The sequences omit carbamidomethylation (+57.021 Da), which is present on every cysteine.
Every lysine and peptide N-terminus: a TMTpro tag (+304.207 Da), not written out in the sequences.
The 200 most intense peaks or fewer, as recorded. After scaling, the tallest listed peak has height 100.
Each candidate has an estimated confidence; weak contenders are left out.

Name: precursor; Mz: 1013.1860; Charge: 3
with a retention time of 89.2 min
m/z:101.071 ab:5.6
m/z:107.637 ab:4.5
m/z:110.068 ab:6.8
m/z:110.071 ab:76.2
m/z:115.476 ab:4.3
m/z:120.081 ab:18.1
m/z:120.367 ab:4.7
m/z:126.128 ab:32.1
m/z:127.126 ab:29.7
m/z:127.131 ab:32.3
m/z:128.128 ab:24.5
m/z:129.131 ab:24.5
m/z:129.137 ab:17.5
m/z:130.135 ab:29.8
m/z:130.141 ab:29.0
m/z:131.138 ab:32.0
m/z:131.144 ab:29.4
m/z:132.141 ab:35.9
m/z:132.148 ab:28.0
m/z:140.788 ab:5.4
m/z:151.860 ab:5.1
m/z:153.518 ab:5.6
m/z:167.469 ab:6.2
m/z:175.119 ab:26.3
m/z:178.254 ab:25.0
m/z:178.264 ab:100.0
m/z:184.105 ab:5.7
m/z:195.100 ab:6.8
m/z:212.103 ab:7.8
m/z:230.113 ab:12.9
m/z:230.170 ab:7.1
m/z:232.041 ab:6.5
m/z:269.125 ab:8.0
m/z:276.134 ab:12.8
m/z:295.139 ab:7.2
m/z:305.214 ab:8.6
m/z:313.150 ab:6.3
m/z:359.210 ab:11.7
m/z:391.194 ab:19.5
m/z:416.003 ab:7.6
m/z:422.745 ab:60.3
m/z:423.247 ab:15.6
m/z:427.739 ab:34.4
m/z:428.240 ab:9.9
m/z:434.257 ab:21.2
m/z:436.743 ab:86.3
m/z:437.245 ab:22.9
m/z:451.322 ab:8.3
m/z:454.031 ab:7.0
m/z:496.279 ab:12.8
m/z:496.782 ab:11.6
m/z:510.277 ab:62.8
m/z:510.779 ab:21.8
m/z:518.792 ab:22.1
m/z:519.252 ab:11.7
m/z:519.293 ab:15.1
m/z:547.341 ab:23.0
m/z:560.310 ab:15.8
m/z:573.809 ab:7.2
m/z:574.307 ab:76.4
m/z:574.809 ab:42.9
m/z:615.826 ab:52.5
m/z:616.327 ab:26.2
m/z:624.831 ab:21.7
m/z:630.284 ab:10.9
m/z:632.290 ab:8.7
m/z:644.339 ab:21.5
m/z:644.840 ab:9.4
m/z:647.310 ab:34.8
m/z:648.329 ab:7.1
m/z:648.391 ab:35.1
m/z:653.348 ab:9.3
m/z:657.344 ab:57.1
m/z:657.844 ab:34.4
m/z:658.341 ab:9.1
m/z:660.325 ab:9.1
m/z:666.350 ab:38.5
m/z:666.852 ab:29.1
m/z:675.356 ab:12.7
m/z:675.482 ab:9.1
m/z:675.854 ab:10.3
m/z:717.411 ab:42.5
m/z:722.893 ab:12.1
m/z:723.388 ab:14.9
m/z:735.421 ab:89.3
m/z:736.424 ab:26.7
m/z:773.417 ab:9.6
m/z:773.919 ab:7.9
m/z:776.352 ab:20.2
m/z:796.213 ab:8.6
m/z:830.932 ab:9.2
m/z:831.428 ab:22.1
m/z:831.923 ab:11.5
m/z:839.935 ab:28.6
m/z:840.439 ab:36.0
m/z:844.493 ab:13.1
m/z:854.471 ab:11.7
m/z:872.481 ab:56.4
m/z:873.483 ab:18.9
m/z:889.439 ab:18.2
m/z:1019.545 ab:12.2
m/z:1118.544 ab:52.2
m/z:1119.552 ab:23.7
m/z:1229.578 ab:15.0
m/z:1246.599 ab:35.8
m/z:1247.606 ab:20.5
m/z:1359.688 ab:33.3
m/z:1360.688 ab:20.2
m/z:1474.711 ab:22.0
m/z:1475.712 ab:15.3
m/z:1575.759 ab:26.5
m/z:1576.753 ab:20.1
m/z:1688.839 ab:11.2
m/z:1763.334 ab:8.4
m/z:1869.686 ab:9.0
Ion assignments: Imm-Q = 101.07, Imm-H = 110.07, Imm-F = 120.08, reporter ion = 126.13, reporter ion = 127.13, reporter ion = 127.13, reporter ion = 128.13, reporter ion = 129.13, reporter ion = 129.14, reporter ion = 130.14, reporter ion = 130.14, reporter ion = 131.14, reporter ion = 131.14, reporter ion = 132.14, reporter ion = 132.15, y1+ = 175.12, internal QT-H2O = 212.10, internal QT = 230.11, internal FQ = 276.13, tag ion = 305.21, y3+ = 391.19, b5-H2O++ = 427.74, b5-H2O++ M+1 = 428.24, b1+ = 434.26, b5++ = 436.74, b5++ M+1 = 437.25, b6++ = 510.28, b6++ M+1 = 510.78, y4+ = 519.25, b2+ = 547.34, b7++ = 574.31, b7++ M+1 = 574.81, b8-H2O++ = 615.83, b8-H2O++ M+1 = 616.33, b8++ = 624.83, y5-NH3+ = 630.28, y5+ = 647.31, b3+ = 648.39, b9-H2O++ = 666.35, b9-H2O++ M+1 = 666.85, b9++ = 675.36, b9++ M+1 = 675.85, b4-H2O+ = 717.41, b10-H2O++ = 722.89, b10-NH3++ = 723.39, b4+ = 735.42, b4+ M+1 = 736.42, b11-H2O++ = 773.42, b11-H2O++ M+1 = 773.92, y6+ = 776.35, b12-H2O++ = 830.93, b12-NH3++ = 831.43, b12-NH3++ M+1 = 831.92, b12++ = 839.94, b12++ M+1 = 840.44, b5-H2O+ = 854.47, b5+ = 872.48, b5+ M+1 = 873.48, y7+ = 889.44, b6+ = 1019.55, y9+ = 1118.54, y9+ M+1 = 1119.55, y10-NH3+ = 1229.58, y10+ = 1246.60, y10+ M+1 = 1247.61, y11+ = 1359.69, y11+ M+1 = 1360.69, y12+ = 1474.71, y12+ M+1 = 1475.71, y13+ = 1575.76, y13+ M+1 = 1576.75, y14+ = 1688.84
Likeliest peptide: EITSHFQTTLTDIQTQIEQQSER [near certain, 99%]
Monoisotopic mass: 3036.5325 Da
Matched intensity: 76%
Cleavages seen: 20 of 22
Taxon: Mus musculus

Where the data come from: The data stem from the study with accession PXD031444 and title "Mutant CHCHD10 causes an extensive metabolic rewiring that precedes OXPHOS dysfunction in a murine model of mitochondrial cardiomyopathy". Organism: Mus musculus. Conditions of this sample: material: heart. Enzyme: trypsin. For these measurements the instrument was Orbitrap Fusion Lumos and fragmentation was done by HCD.